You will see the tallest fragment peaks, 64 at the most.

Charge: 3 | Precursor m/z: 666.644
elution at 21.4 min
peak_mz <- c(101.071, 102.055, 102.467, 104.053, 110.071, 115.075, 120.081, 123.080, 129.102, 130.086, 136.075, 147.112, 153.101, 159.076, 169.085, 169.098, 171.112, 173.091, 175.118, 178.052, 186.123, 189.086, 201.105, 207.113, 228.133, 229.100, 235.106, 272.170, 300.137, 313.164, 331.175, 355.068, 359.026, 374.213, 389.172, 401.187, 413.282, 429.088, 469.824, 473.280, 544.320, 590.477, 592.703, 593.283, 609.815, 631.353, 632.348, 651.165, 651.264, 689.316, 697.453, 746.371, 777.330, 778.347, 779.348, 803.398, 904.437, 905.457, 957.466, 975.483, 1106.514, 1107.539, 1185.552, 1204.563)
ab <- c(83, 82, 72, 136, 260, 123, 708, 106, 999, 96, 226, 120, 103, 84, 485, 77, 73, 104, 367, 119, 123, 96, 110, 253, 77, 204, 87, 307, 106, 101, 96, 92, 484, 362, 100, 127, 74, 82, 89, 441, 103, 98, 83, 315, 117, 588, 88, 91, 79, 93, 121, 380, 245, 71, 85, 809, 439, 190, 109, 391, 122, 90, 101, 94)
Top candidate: FSSETAATPMATGDSAVAQR 0.99
Modifications: none | Theoretical neutral mass: 1996.9160 Da | Share of listed intensity explained: 53% | Bonds covered: 11 of 19 | Species: Homo sapiens | Measured neutral mass: 1996.910 Da | Stretches of unproven order: F1-S2, S3-P9, A18-Q19
Assignments:
803.398 y(8)+
120.081 immonium F
631.353 y(6)+
473.280 y(4)+
904.437 y(9)+
975.483 y(10)+
746.371 y(7)+
175.118 y(1)+
374.213 y(3)+
593.283 y(12)-H2O++
207.113 a(2)+
777.330 b(8)-H2O+
229.100 internal PM
104.053 immonium M
1106.514 y(11)+
201.105 internal PM-CO
957.466 y(10)-H2O+
300.137 internal PMA
173.091 internal TA
544.320 y(5)+
1185.552 y(12)-H2O+
235.106 b(2)+
159.076 internal TG
101.071 immonium Q
102.055 immonium E
171.112 internal AV

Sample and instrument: The sample analysed here came from Homo sapiens. Recorded for this sample: material: ejaculated spermatozoa. The protein sample was treated with trypsin for digestion. The peptide ions were fragmented by HCD.